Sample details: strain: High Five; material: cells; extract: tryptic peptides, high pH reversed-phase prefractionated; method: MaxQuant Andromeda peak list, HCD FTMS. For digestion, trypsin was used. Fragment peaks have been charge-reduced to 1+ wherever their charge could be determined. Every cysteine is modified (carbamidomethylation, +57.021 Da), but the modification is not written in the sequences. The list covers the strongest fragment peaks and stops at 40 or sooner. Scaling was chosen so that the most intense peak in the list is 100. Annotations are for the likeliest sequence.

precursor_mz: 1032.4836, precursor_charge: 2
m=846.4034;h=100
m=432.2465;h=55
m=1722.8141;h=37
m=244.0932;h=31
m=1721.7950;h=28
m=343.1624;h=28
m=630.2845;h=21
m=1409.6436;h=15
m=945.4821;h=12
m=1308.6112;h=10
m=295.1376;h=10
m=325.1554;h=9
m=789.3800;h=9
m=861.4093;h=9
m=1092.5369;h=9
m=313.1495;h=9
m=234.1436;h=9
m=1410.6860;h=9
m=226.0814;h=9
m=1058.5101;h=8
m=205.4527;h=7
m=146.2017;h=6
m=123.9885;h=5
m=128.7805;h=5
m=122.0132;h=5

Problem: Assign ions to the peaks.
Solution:
b2-H2O: 226.0814
y2: 234.1436
b2: 244.0932
int. PSQ-H2O: 295.1376
int. PSQ: 313.1495
b3-H2O: 325.1554
b3: 343.1624
y4: 432.2465
y7: 789.3800
y8: 846.4034
y16^2: 861.4093
y9: 945.4821
y10: 1092.5369
y12: 1308.6112
y13: 1409.6436
y16: 1721.7950

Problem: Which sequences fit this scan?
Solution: QDVPSQTTDFVGPMEPTSK (confident)

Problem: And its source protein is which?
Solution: Nesprin-1-like isoform X1 (LOC113497210, A0A7E5VVT2, Trichoplusia ni), residues 13098 to 13116.

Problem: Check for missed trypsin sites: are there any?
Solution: No, none.

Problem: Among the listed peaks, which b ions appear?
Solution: b2 and b3.

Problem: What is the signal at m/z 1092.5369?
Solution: The ion at m/z 1092.5369 is y10, corresponding to the last 10 residues (FVGPMEPTSK), charge 1+.